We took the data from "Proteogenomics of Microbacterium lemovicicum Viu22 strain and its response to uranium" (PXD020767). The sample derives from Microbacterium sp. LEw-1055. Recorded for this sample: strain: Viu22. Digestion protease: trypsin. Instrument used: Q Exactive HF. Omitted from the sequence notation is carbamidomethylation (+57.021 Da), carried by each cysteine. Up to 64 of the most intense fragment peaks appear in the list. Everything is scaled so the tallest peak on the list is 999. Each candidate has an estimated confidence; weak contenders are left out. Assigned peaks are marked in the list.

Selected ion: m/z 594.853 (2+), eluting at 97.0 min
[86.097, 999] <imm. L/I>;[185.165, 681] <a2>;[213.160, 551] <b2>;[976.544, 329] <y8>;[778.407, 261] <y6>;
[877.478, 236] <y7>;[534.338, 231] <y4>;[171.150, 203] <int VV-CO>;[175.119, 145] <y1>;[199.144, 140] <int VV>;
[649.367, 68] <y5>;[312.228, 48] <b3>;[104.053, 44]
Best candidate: IVVVEDFVLR
Confidence: 99%
Mods: none; Chemical formula: C56H93N13O15; Matched intensity: 99%; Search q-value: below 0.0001; Stretches of unproven order: I1-V2, F7-L9